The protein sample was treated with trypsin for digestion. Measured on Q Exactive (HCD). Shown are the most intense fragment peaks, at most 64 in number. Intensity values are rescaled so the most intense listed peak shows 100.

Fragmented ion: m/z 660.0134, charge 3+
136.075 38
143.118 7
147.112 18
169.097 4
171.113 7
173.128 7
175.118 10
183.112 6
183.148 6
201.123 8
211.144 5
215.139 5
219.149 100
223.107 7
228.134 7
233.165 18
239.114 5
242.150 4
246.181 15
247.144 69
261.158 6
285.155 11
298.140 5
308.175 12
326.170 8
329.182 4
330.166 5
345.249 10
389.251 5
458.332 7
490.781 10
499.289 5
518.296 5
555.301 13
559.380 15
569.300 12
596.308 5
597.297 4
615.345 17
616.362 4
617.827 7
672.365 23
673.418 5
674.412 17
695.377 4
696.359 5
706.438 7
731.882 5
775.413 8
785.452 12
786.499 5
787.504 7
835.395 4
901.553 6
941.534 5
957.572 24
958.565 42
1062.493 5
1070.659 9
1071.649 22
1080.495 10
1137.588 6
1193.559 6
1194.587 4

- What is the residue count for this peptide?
  19 amino acid residues.

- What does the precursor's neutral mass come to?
  First m/z − 1.00728, then × 3: 1977.018 Da.

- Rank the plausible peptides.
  {"[Gln->pyro-Glu]-QVSASELHTSGILGPETLR": 0.99}

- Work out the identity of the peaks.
  175.118 (y1); 183.112 (a2); 298.140 (b3); 308.175 (y5++); 389.251 (y3); 518.296 (y4); 597.297 (b12++); 615.345 (y5); 672.365 (y6); 785.452 (y7); 835.395 (b8); 1062.493 (b11-H2O); 1080.495 (b11)
Apparently also in the isolation window: VFIGNLNTLVVK, charge 2, m/z 658.90; its peaks: 147.112 (y1); 246.181 (y2); 247.144 (b2); 345.249 (y3); 458.332 (y4); 559.380 (y5); 957.572 (y9); 1070.659 (y10)